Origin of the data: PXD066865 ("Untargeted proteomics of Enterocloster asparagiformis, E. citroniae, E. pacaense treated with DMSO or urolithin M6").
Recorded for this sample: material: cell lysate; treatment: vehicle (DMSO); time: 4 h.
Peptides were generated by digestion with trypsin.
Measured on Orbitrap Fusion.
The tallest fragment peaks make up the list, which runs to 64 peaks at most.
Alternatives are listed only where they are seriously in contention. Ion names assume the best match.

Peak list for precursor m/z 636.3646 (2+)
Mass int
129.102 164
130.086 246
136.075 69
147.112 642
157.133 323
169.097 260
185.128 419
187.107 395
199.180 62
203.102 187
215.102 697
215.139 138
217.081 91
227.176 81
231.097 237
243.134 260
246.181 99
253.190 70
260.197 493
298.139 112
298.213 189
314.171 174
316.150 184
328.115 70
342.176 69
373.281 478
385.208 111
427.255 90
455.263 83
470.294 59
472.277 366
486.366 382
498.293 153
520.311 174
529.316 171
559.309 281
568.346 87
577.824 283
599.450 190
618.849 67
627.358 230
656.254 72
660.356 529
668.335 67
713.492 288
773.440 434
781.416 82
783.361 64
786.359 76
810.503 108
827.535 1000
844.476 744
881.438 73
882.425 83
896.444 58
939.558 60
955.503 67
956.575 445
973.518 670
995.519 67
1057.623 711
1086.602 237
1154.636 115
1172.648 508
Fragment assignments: 129.102 y1-H2O; 130.086 y1-NH3; 147.112 y1; 187.107 a2; 199.180 internal LL-CO; 203.102 internal TE-CO; 215.102 b2; 217.081 internal DT; 227.176 internal LL; 231.097 internal TE; 260.197 y2; 298.139 b3-H2O; 316.150 b3; 342.176 internal NNL; 373.281 y3; 455.263 internal NNLL; 486.366 y4; 520.311 y9-H2O++; 529.316 y9++; 577.824 y10-H2O++; 599.450 y5; 627.358 prec-H2O++; 656.254 b6-NH3; 713.492 y6; 786.359 b7; 810.503 y7-NH3; 827.535 y7; 881.438 b8-H2O; 882.425 b8-NH3; 939.558 y8-NH3; 956.575 y8; 1057.623 y9; 1154.636 y10-H2O; 1172.648 y10
ID: VDTENNLLLIK 99%
Mods: none | Calculated monoisotopic mass: 1270.7133 Da | Error: +1.1 ppm | Bond coverage: 10 of 10 | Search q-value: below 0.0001 | From protein: Large ribosomal subunit protein uL3 (rplC, C0CVI6) | Species: [Clostridium] asparagiforme | Precursor neutral mass: 1270.715 Da
Looks chimeric with: ALIEALTSPEVK (2+), giving 185.128 b2; 246.181 y2; 298.213 b3; 427.255 b4; 472.277 y4; 498.293 b5; 559.309 y5; 660.356 y6; 773.440 y7; 844.476 y8; 973.518 y9; 1086.602 y10